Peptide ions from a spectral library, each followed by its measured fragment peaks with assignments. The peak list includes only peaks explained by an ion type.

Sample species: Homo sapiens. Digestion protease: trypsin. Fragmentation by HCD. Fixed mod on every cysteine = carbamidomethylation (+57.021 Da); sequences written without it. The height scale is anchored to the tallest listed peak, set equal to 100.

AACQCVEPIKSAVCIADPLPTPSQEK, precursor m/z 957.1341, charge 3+
m/z 129.102 (I=14)(y1-H2O) m/z 133.043 (I=16)(immonium C(cam)) m/z 183.148 (I=15)(internal PI-CO) m/z 211.144 (I=10)(internal PI) m/z 246.126 (I=9)(y4(2+)) m/z 274.121 (I=7)(internal CI)
m/z 289.095 (I=12)(internal CQ) m/z 303.111 (I=12)(b3) m/z 393.702 (I=8)(y7(2+)) m/z 460.185 (I=13)(internal CIAD) m/z 498.771 (I=8)(y9(2+)) m/z 588.297 (I=40)(y5)
m/z 591.200 (I=9)(b5) m/z 596.374 (I=11)(internal PIKSAV) m/z 658.309 (I=7)(b12(2+)) m/z 768.386 (I=6)(y7-H2O) m/z 786.396 (I=85)(y7) m/z 787.849 (I=7)(b14(2+))
m/z 804.400 (I=10)(y15-H2O(2+)) m/z 819.306 (I=15)(b7) m/z 899.476 (I=7)(y8) m/z 996.533 (I=100)(y9) m/z 1029.436 (I=8)(b9) m/z 1111.561 (I=34)(y10)
m/z 1182.597 (I=29)(y11) m/z 1295.689 (I=8)(y12) m/z 1315.603 (I=8)(b12) m/z 1414.671 (I=10)(b13) m/z 1415.685 (I=13)(b13 M+1) m/z 1455.708 (I=10)(y13)
Estimated probability: 99%

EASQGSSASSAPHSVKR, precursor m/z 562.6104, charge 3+
m/z 101.071 (I=12)(immonium Q) m/z 159.076 (I=10)(internal AS) m/z 173.092 (I=42)(a2) m/z 175.118 (I=22)(y1) m/z 183.076 (I=17)(b2-H2O) m/z 198.087 (I=15)(internal SQ-H2O)
m/z 201.086 (I=21)(b2) m/z 216.097 (I=36)(internal SQ) m/z 269.124 (I=17)(internal ASQ-H2O) m/z 270.108 (I=14)(b3-H2O) m/z 287.134 (I=16)(internal ASQ) m/z 362.216 (I=23)(y6(2+))
m/z 455.187 (I=13)(b5-H2O) m/z 484.766 (I=35)(y9(2+)) m/z 489.314 (I=12)(y4) m/z 520.285 (I=23)(y10(2+)) m/z 607.315 (I=34)(y12(2+)) m/z 626.368 (I=10)(y5)
m/z 626.818 (I=16)(y13-H2O(2+)) m/z 635.826 (I=100)(y13(2+)) m/z 691.341 (I=27)(y14-NH3(2+)) m/z 723.423 (I=69)(y6) m/z 743.372 (I=30)(y15(2+)) m/z 881.495 (I=19)(y8)
m/z 968.532 (I=24)(y9)
Estimated probability: 99%

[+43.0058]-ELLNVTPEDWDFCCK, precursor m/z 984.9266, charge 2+
m/z 145.061 (I=8)(a1) m/z 173.056 (I=55)(b1) m/z 186.124 (I=7)(internal NV-CO) m/z 214.119 (I=8)(internal NV) m/z 227.103 (I=7)(internal PE) m/z 227.176 (I=8)(internal LL)
m/z 228.135 (I=14)(internal LN) m/z 258.144 (I=12)(a2) m/z 286.140 (I=100)(b2) m/z 307.143 (I=21)(y2) m/z 315.167 (I=8)(internal NVT) m/z 341.218 (I=26)(internal LLN)
m/z 342.130 (I=11)(internal PED) m/z 371.230 (I=9)(a3) m/z 399.224 (I=41)(b3) m/z 427.219 (I=9)(internal VTPE) m/z 467.174 (I=28)(y3) m/z 513.269 (I=15)(b4)
m/z 612.336 (I=18)(b5) m/z 614.242 (I=39)(y4) m/z 628.744 (I=6)(y9(2+)) m/z 643.232 (I=14)(internal PEDWD) m/z 729.270 (I=20)(y5) m/z 915.351 (I=21)(y6)
m/z 1030.377 (I=19)(y7) m/z 1256.471 (I=76)(y9) m/z 1357.517 (I=35)(y10)
Estimated probability: 99%

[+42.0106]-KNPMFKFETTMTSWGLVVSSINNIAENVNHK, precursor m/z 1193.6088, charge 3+
m/z 129.103 (I=25)(y1-H2O) m/z 267.145 (I=28)(b2-H2O) m/z 284.172 (I=30)(y2) m/z 398.216 (I=26)(y3) m/z 611.330 (I=28)(y5) m/z 740.368 (I=37)(y6)
m/z 769.900 (I=19)(y14(2+)) m/z 811.407 (I=69)(y7) m/z 914.928 (I=29)(b15(2+)) m/z 962.476 (I=21)(b16-H2O(2+)) m/z 1012.007 (I=26)(b17-H2O(2+)) m/z 1020.510 (I=76)(y9-H2O)
m/z 1038.536 (I=18)(y9) m/z 1114.059 (I=18)(b19(2+)) m/z 1135.561 (I=21)(y10-NH3) m/z 1152.578 (I=68)(y10) m/z 1187.593 (I=39)(precursor-H2O(3+)) m/z 1265.667 (I=37)(y11)
m/z 1352.693 (I=48)(y12) m/z 1422.707 (I=22)(y13-NH3) m/z 1439.724 (I=100)(y13) m/z 1521.769 (I=18)(y14-NH3) m/z 1538.786 (I=84)(y14) m/z 1637.866 (I=35)(y15)
m/z 1647.829 (I=17)(y29(2+)) m/z 1807.976 (I=19)(y17)
Estimated probability: 90%